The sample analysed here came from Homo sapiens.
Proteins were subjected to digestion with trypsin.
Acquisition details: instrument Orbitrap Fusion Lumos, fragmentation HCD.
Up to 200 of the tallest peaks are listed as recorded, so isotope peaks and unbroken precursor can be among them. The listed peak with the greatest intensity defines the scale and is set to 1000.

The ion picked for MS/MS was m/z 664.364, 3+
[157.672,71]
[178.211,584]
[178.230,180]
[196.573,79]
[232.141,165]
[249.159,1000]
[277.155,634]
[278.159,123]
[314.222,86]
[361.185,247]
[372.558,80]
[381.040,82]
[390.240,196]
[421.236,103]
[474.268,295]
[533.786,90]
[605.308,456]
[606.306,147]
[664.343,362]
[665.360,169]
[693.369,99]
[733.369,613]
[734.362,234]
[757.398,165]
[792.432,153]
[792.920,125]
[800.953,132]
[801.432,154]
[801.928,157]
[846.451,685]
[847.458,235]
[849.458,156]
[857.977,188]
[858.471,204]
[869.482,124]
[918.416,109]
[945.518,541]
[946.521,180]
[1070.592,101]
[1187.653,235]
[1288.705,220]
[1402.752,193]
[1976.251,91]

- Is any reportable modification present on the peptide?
  Yep: a diglycine remnant of ubiquitin on K8.

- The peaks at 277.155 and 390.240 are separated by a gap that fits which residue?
  Gap 113.085: leucine or isoleucine (L/I), residue mass 113.084.

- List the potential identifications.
  LYLAQNTK(gg)VLQMLEGR (secure)

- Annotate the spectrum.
  - 232.14: y2
- 249.16: a2
- 277.16: b2
- 278.16: b2 iso1
- 361.19: y3
- 390.24: b3
- 474.27: y4
- 605.31: y5
- 606.31: y5 iso1
- 693.37: y11-NH3(2+)
- 733.37: y6
- 757.40: y12-NH3(2+)
- 792.43: y13-H2O(2+)
- 792.92: y13-NH3(2+)
- 801.43: y13(2+)
- 801.93: y13(2+) iso1
- 846.45: y7
- 847.46: y7 iso1
- 849.46: y14-NH3(2+)
- 857.98: y14(2+)
- 858.47: y14(2+) iso1
- 945.52: y8
- 946.52: y8 iso1
- 1187.65: y9
- 1288.71: y10
- 1402.75: y11

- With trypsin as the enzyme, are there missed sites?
  None.